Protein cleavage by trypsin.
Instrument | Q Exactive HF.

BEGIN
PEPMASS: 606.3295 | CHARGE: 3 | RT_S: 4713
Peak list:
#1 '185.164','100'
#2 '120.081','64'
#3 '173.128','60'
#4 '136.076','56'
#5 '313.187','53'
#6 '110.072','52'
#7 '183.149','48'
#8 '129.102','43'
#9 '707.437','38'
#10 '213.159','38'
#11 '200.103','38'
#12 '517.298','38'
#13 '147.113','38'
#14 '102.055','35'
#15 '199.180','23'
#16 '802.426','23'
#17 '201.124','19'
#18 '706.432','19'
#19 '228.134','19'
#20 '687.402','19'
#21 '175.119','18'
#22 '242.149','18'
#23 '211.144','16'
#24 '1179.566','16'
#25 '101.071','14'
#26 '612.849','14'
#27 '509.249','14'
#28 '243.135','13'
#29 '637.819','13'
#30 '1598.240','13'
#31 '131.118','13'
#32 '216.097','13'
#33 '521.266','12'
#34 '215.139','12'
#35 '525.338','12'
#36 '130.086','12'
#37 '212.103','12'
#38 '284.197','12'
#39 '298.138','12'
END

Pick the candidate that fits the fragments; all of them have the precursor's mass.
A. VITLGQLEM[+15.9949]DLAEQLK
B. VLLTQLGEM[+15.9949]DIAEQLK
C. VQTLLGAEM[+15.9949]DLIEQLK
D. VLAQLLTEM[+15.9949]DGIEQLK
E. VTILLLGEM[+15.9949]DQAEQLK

Answer: D
b and y ions matched in the spectrum: 3 for A, 3 for B, 3 for C, 8 for D and 3 for E.

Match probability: 0.99
Peak assignments:
185.164 a2
313.187 LAQ internal
129.102 y1-H2O
213.159 b2
517.298 y4
147.113 y1
102.055 imm E
802.426 y7
687.402 y6
1179.566 y10
101.071 imm Q
637.819 y11-H2O²⁺
525.338 b5
130.086 y1-NH3
284.197 b3